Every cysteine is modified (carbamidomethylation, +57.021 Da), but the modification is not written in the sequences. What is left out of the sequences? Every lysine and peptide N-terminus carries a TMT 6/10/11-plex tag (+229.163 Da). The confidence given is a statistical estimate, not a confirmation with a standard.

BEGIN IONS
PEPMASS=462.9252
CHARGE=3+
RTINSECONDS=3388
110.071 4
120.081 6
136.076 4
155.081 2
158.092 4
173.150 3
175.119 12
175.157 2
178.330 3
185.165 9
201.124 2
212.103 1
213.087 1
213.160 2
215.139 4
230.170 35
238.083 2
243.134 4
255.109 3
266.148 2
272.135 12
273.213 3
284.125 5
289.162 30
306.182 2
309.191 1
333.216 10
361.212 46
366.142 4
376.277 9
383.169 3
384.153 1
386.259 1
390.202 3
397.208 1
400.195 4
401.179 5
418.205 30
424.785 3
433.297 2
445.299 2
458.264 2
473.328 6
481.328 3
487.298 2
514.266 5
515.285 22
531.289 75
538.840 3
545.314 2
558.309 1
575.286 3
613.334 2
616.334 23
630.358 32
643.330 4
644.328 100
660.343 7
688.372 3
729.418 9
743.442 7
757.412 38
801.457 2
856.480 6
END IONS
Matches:
1. MPGELVLENR [99%]
Molecular formula: C57[13C]4H104N15[15N]O18S | Mass error: -0.1 ppm | Matched intensity: 84% | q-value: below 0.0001 | Neutral mass: 1385.754 Da | Stretches of unproven order: none
Peak assignments:
m/z 175.119: y1
m/z 289.162: y2
m/z 418.205: y3
m/z 531.289: y4
m/z 266.148: y4^2
m/z 630.358: y5
m/z 743.442: y6
m/z 361.212: b1
m/z 458.264: b2
m/z 515.285: b3
m/z 644.328: b4
m/z 757.412: b5
m/z 856.480: b6
m/z 158.092: y1-NH3
m/z 272.135: y2-NH3
m/z 400.195: y3-H2O
m/z 401.179: y3-NH3
m/z 514.266: y4-NH3
m/z 613.334: y5-NH3
m/z 333.216: a1
m/z 616.334: a4
m/z 729.418: a5
m/z 155.081: PG internal
m/z 185.165: LV-CO internal
m/z 213.160: LV internal
m/z 215.139: EL-CO internal
m/z 243.134: EL internal
m/z 284.125: PGE internal
m/z 397.208: PGEL internal
m/z 230.170: cleaved tag

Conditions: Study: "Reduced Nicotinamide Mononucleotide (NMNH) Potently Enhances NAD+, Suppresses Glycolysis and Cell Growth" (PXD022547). The sample originates from Homo sapiens. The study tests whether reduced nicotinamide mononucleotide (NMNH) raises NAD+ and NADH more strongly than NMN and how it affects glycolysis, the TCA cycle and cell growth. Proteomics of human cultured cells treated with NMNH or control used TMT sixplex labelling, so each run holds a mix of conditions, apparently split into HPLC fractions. Conditions of this sample: material: cultured cells. Protein cleavage by trypsin. Spectra were recorded on Orbitrap Fusion Lumos using HCD fragmentation.